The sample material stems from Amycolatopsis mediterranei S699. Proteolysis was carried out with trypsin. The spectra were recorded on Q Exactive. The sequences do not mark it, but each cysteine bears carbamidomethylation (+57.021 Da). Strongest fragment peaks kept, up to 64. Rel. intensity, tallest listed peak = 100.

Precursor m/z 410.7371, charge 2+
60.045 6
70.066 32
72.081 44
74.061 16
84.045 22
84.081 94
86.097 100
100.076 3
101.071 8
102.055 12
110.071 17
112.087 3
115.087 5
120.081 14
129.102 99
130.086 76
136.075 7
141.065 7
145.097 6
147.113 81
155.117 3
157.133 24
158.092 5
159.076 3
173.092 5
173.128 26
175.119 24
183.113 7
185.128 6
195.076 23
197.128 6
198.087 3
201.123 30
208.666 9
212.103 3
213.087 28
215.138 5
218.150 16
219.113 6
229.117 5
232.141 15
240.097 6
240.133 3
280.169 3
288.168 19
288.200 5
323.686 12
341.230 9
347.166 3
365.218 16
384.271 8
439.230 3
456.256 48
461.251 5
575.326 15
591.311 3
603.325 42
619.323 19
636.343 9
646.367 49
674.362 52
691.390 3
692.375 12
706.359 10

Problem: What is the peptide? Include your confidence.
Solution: AIRDFAK
Match confidence: confident, 99%

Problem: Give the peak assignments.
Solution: 86.097 [imm. L/I] | 129.102 [y1-H2O] | 84.081 [imm. K-NH3] | 147.113 [y1] | 130.086 [y1-NH3] | 674.362 [b6] | 646.367 [a6] | 456.256 [b4] | 603.325 [b5] | 201.123 [y2-NH3] | 157.133 [a2] | 619.323 [y5-NH3] | 365.218 [y3] | 218.150 [y2] | 575.326 [a5] | 120.081 [imm. F] | 636.343 [y5] | 341.230 [b3] | 219.113 [internal FA] | 185.128 [b2] | 112.087 [imm. R-NH3] | 439.230 [b4-NH3]

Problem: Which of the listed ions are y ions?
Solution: y1, y2, y3 and y5.

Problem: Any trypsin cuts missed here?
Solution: Missed after R3; count 1.

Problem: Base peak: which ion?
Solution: Ion imm. L/I is the peak at m/z 86.097: the immonium ion of leucine or isoleucine.

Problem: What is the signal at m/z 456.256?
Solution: That peak, m/z 456.256, is b4: the first 4 residues (AIRD), charge 1+.